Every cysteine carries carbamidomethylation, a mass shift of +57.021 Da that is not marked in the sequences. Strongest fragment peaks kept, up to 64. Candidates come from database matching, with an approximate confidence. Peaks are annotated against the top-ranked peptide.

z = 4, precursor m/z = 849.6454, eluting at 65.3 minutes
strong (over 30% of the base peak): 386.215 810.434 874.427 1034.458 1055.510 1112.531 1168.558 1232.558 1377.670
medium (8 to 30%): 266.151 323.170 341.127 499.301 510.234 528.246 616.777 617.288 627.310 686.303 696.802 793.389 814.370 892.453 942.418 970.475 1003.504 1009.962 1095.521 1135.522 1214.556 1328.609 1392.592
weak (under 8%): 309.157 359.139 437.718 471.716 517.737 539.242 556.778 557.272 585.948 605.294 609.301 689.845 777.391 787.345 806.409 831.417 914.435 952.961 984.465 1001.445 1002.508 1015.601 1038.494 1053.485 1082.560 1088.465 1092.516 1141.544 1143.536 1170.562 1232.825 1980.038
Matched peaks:
y3 +PNR 386.215
y4 +L 499.301
y7 +PMM(+15.99) 874.427
y7++ 437.718
y8 +C 1034.458
y8++ 517.737
y9 +T 1135.522
y10 +P 1232.558
y10++ 616.777
y11 +C 1392.592
y11++ 696.802
y18++ 1009.962
b6 539.242
b7 +F 686.303
b8 +Q 814.370
b9 +Q 942.418
b9++ 471.716
b10 +L 1055.510
b11 +G 1112.531
b11++ 556.778
b12++ +P 605.294
b14 +PA 1377.670
b20++ 952.961
b21++ +V 1002.508
y7-CH4SO 810.434
y10-CH4SO 1168.558
y10-H2O 1214.556
y18-NH3++ 1001.445
b10-NH3 1038.494
b11-NH3 1095.521
b17-NH3++ 793.389
a9 914.435
internal PPA 266.151
internal GPPA 323.170
internal CPT-H2O 341.127
internal CPT 359.139
internal PGATSN 528.246
Ranked matches: {"AGMAAHFQQLGPPAPGATSNVCPTCPMM(+15.99)LPNR": "50%", "AGMAAHFQQLGPPAPGATSNVCPTCPM(+15.99)MLPNR": "45%"}

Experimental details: Sampled organism(s): Homo sapiens. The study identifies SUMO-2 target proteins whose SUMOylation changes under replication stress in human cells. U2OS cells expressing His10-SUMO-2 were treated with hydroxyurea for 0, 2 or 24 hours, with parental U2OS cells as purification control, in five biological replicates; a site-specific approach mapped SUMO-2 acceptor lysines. Sample details: strain: U2OS; treatment: hydroxyurea; time: 2 h; extract: His10-SUMO-2 conjugate purification (denaturing). Digestion protease: trypsin. Which fragmentation method? HCD.